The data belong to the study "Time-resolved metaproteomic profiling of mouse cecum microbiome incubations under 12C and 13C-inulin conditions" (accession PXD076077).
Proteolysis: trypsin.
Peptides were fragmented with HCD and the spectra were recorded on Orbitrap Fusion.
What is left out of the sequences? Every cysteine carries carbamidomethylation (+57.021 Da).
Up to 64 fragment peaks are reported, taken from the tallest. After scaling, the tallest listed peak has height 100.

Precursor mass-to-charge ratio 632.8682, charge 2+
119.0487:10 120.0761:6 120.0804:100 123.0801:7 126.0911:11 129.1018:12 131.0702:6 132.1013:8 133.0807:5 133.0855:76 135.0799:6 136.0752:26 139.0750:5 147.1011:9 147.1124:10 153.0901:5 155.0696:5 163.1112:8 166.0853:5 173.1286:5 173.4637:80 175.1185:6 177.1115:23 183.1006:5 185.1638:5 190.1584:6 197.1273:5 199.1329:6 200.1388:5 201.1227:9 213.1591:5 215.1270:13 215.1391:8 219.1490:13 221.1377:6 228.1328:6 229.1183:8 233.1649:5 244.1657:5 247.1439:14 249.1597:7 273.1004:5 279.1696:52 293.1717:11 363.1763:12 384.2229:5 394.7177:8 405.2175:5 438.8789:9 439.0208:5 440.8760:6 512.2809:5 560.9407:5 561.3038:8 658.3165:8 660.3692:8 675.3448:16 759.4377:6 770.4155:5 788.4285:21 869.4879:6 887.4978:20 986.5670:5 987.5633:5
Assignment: QVGVQYIVVFL (99%)
Modifications: none
Molecular formula: C62H97N13O15
Monoisotopic mass: 1263.7227 Da
Bond coverage: 8 of 10
Neutral mass: 1263.722 Da
Termini: one end was not made by the enzyme
Peaks accounted for: imm. F (120.0804) | y1 (132.1013) | imm. Y (136.0752) | a2 (200.1388) | b2 (228.1328) | y2 (279.1696) | b4 (384.2229) | b5 (512.2809) | b6-NH3 (658.3165) | b6 (675.3448) | b7-H2O (770.4155) | b7 (788.4285) | b8-H2O (869.4879) | b8 (887.4978) | b9 (986.5670) | b9 iso1 (987.5633)